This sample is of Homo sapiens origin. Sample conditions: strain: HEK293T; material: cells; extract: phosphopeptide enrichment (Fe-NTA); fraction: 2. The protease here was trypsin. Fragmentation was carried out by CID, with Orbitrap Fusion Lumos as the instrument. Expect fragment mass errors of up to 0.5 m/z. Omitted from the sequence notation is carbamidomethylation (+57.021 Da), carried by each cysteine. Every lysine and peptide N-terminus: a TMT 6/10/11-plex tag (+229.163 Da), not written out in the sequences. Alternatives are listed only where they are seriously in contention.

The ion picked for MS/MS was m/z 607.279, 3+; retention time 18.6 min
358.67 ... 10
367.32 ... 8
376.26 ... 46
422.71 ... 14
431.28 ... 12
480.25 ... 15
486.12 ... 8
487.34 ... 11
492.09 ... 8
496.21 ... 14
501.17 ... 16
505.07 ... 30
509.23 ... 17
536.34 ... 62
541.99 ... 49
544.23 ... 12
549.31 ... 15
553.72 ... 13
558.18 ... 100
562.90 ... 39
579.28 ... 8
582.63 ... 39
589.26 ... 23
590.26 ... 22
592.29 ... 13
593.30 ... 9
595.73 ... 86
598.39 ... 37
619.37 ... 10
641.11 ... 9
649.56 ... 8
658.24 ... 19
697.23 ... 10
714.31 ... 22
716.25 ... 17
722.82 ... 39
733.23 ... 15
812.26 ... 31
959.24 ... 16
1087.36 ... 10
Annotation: 376.26 = y1 | 505.07 = y2 | 619.37 = y3 | 733.23 = y4 | 367.32 = y4^2 | 697.23 = b4 | 812.26 = b5 | 959.24 = b6 | 480.25 = b6^2 | 1087.36 = b7 | 544.23 = b7^2 | 658.24 = b9^2 | 722.82 = b10^2 | 716.25 = y4-NH3 | 592.29 = b8-H2O^2 | 431.28 = y5^2 or b6-H3PO4^2
Possible peptides:
1. NS(ph)DADFQNNEK (almost certain)
Calculated mass: 1818.8191 Da
Explained intensity: 32%
Bond coverage: 7 of 10
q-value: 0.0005
Measured neutral mass: 1818.815 Da